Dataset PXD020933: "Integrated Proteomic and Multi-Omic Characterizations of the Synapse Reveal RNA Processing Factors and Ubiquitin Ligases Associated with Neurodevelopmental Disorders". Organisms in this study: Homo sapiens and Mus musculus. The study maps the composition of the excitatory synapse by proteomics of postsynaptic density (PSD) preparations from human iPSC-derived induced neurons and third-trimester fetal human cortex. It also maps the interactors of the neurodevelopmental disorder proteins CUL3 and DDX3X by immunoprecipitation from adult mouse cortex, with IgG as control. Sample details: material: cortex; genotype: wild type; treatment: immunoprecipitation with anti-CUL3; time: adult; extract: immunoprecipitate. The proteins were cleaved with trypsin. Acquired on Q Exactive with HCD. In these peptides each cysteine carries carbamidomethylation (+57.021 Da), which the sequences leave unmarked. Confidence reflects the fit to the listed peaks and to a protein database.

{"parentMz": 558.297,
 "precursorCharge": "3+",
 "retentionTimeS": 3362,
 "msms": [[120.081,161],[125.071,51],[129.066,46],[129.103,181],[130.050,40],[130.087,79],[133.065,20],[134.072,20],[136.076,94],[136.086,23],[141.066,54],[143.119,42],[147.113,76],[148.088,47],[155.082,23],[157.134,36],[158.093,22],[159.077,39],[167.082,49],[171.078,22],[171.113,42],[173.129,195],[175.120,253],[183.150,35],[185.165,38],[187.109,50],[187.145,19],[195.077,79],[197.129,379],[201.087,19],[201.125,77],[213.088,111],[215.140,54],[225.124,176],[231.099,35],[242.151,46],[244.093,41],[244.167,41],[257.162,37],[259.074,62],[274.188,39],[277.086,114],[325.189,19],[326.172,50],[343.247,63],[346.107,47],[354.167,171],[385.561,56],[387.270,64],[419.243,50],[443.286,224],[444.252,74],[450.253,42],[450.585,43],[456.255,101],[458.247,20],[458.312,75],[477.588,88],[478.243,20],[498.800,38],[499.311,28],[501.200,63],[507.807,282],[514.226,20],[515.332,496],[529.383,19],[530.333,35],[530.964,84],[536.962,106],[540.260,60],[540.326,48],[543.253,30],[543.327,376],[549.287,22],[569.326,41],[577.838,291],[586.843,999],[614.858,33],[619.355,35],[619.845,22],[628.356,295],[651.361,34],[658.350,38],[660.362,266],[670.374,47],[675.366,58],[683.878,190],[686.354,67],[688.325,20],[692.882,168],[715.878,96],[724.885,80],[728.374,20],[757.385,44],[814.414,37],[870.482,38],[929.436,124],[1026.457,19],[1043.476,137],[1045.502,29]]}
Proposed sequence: (pyro)-QLEM(ox)SAEAERLKLR
P(correct): 0.99
Intensity explained: 48%
Observed mass: 1671.869 Da
Peaks accounted for: 141.066 [int SA-H2O]; 158.093 [y1-NH3]; 159.077 [int SA]; 175.120 [y1]; 197.129 [a2]; 201.087 [int AE]; 225.124 [b2]; 259.074 [int EM(ox)-H2O]; 277.086 [int EM(ox)]; 326.172 [a3]; 343.247 [y5^2]; 354.167 [b3]; 443.286 [y7^2]; 498.800 [y8-H2O^2]; 501.200 [b4]; 507.807 [y8^2]; 529.383 [y4]; 536.962 [precursor-CH4SO^3]; 543.327 [y9^2]; 577.838 [y10-H2O^2]; 586.843 [y10^2]; 651.361 [y11-H2O^2]; 660.362 [y11^2]; 692.882 [y12-CH4SO^2]; 715.878 [y12-H2O^2]; 724.885 [y12^2]